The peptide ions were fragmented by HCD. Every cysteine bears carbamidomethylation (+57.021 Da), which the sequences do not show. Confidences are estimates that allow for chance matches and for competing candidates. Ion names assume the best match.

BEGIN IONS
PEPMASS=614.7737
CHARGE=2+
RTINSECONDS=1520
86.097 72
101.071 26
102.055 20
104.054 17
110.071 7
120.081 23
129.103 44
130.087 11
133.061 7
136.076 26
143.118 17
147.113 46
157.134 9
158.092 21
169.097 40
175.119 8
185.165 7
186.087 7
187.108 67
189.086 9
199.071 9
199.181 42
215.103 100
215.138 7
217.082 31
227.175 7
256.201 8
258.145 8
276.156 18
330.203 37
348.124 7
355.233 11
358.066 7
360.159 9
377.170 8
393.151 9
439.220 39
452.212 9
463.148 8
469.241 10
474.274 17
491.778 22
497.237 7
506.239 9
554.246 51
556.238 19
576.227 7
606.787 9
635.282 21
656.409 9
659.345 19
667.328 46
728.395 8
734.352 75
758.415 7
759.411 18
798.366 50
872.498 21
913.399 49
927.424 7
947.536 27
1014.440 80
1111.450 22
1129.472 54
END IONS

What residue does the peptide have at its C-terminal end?
Lysine [K].

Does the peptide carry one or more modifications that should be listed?
Negative.

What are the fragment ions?
86.097 (immonium L/I) | 102.055 (immonium E) | 104.054 (immonium M) | 129.103 (y1-H2O) | 130.087 (y1-NH3) | 136.076 (immonium Y) | 147.113 (y1) | 187.108 (a2) | 189.086 (DT-CO internal) | 199.071 (DT-H2O internal) | 215.103 (b2) | 217.082 (DT internal) | 258.145 (y2-H2O) | 276.156 (y2) | 348.124 (TDM internal) | 360.159 (DMI internal) | 439.220 (y3) | 463.148 (DTDM internal) | 554.246 (y4) | 556.238 (y9-H2O²⁺) | 667.328 (y5) | 798.366 (y6) | 913.399 (y7) | 1014.440 (y8) | 1129.472 (y9)

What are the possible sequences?
VDTDMIDYEK 0.99

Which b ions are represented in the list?
b2.

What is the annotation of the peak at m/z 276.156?
The peak at m/z 276.156 is the ion y2, which here means the last 2 residues (EK), charge 1+.

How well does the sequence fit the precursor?
Using the theoretical m/z of 614.7737, one obtains an error of -0.1 ppm.

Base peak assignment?
That's b2 at m/z 215.103, in other words the first 2 residues (VD), charge 1+.